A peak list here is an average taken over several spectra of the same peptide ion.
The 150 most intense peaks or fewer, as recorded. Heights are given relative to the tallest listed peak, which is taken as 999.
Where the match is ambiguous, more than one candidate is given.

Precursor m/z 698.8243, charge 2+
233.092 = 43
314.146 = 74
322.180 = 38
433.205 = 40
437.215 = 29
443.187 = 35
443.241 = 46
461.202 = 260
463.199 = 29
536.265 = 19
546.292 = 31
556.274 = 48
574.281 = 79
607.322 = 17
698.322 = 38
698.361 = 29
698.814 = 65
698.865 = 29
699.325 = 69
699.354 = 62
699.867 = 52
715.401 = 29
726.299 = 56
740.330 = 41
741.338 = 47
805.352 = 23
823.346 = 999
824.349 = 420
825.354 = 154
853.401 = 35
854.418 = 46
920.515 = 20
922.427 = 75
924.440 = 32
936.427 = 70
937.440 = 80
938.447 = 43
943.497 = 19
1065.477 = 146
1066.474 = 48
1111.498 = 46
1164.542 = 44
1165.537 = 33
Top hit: MTVEIPSSDDFR
Estimated probability: 0.99
Could also be: none
PTMs: none
Elemental formula: C59H93N15O22S
What each peak is: {"233.092": "b2", "314.146": "b3-H2O", "322.180": "y2", "433.205": "a4", "437.215": "y3", "443.187": "b4-H2O", "443.241": "internal TVEI", "461.202": "b4", "546.292": "a5", "556.274": "b5-H2O", "574.281": "b5", "698.814": "parent 2+", "699.325": "parent 2+ 13C", "726.299": "y6", "805.352": "y7-H2O", "823.346": "y7", "824.349": "y7 13C", "825.354": "y7 13C2", "936.427": "y8", "937.440": "y8 13C", "938.447": "y8 13C2", "1065.477": "y9", "1066.474": "y9 13C", "1164.542": "y10", "1165.537": "y10 13C"}

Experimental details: The origin of the sample is Zea mays. Fragmented using CID.